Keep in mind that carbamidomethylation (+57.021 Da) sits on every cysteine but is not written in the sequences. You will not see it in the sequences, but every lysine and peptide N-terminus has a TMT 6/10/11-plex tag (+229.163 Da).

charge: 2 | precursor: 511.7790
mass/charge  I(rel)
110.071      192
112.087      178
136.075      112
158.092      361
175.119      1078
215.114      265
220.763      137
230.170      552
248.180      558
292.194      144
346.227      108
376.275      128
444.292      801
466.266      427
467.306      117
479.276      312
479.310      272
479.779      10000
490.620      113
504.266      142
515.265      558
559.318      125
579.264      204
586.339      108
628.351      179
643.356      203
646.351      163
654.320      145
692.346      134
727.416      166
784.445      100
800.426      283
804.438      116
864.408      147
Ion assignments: Imm-R-NH3 112.087, y1-NH3 158.092, y1 175.119, y2-NH3 215.114, tag ion 230.170, y4 444.292, prec-CH4SO^2 479.779, b3-CH4SO 515.265, y5 559.318, b3 579.264, b4-CH4SO 628.351, y6 646.351, b4 692.346, b5-CH4SO 727.416
Possible identities:
* M[Oxidation]SDLVGR [very high, 99%]
Modified residues: oxidation on M1
Molecular formula: C39[13C]4H76N11[15N]O14S
Bonds covered: 5 of 6
Protein's organism: Oceanidesulfovibrio marinus
Measured neutral mass: 1021.543 Da

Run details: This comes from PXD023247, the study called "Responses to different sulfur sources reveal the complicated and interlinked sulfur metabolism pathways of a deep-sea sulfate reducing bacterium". Organism of origin: Oceanidesulfovibrio marinus. Sample conditions: run type: fraction series; strain: CS1; material: cells. The proteins underwent trypsin digestion. Setup: Q Exactive Plus, HCD.